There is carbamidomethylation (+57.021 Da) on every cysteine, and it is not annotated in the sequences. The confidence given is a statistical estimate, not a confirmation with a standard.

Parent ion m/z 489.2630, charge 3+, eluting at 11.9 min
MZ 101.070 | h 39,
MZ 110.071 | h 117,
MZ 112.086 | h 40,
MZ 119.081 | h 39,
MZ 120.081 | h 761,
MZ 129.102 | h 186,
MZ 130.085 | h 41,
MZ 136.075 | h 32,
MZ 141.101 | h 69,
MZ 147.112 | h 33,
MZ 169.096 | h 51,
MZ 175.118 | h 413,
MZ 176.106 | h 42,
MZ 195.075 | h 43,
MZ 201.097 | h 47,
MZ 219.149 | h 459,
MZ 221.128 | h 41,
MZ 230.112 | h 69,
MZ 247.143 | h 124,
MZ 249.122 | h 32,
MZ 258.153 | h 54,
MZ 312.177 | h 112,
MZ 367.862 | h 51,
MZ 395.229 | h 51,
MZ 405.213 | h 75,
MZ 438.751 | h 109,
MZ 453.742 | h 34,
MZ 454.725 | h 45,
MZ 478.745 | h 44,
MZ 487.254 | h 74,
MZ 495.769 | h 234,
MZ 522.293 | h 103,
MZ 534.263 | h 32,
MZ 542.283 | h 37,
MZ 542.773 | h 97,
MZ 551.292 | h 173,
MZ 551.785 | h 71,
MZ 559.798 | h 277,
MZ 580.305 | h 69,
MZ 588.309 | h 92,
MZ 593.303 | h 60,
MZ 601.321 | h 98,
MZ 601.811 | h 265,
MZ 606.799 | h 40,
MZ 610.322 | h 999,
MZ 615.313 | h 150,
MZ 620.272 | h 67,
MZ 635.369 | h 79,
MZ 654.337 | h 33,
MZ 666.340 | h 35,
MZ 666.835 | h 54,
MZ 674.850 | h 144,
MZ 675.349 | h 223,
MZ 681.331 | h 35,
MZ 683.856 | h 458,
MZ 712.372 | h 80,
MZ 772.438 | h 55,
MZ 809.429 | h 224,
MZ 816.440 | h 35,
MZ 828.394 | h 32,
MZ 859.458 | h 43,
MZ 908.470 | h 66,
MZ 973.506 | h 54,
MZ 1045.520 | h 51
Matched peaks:
175.118  y1 +R
312.177  y2 +H
395.229  y6++
438.751  y7++ +S
495.769  y8++ +N
559.798  y9++ +Q
610.322  y10++ +T
683.856  y11++ +F
247.143  b2 +VF
522.293  y4-NH3
635.369  y5-NH3
772.438  y6-NH3
859.458  y7-NH3
973.506  y8-NH3
487.254  y8-NH3++
601.321  y10-H2O++
601.811  y10-NH3++
674.850  y11-H2O++
675.349  y11-NH3++
219.149  a2
221.128  int. FT-CO
230.112  int. TQ
249.122  int. FT
101.070  imm(Q)
110.071  imm(H)
112.086  imm(R-NH3)
120.081  imm(F)
Ranking:
1) VFTQNSHLARHR [confident, 99%]
Modified residues: none; Elemental formula: C63H100N24O17; Monoisotopic mass: 1464.7698 Da; Error: -1.8 ppm; Order taken from the database: H7-R10

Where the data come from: The sample: run type: standard. The fragmentation method was HCD. The peptides are synthetic standards.